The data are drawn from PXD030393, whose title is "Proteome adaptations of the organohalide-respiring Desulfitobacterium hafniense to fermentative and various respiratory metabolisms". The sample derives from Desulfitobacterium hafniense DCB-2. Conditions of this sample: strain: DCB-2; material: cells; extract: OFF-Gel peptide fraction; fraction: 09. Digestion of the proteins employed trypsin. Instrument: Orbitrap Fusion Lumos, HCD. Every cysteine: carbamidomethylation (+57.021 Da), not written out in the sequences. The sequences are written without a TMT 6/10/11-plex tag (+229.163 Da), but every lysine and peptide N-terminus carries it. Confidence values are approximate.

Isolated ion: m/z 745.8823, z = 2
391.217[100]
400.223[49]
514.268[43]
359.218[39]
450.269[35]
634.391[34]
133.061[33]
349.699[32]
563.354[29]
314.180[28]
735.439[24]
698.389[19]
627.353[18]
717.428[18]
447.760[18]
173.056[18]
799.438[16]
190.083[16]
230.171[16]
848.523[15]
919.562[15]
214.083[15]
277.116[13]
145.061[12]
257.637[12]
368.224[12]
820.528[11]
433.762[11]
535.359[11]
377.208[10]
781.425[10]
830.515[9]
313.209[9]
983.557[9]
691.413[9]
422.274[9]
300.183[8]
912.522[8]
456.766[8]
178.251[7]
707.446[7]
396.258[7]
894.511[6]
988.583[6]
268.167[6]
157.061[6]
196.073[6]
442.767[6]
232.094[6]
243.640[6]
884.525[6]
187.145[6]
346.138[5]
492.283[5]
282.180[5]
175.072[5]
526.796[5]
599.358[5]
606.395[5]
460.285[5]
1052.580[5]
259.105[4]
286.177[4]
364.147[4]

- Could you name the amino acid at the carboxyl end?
  The residue is asparagine (N).

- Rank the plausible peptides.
  M[Oxidation]HLATLASGSSGN, 0.98

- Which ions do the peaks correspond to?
  y1 at 133.061 | y2 at 190.083 | y3 at 277.116 | y4 at 364.147 | b1 at 377.208 | b2 at 514.268 | b3 at 627.353 | b4 at 698.389 | b5 at 799.438 | b6 at 912.522 | b6²⁺ at 456.766 | b7 at 983.557 | b7²⁺ at 492.283 | y2-NH3 at 173.056 | y3-H2O at 259.105 | y4-H2O at 346.138 | b2-CH4SO at 450.269 | b3-CH4SO at 563.354 | b4-CH4SO at 634.391 | b5-CH4SO at 735.439 | b5-H2O at 781.425 | b6-CH4SO at 848.523 | b6-H2O at 894.511 | b6-H2O²⁺ at 447.760 | b7-CH4SO at 919.562 | b8-H2O at 1052.580 | b8-H2O²⁺ at 526.796 | a3 at 599.358 | a6 at 884.525 | SGS-H2O internal at 214.083 | SGS internal at 232.094 | LAT-H2O internal at 268.167 | LAT internal at 286.177 | intact tag at 230.171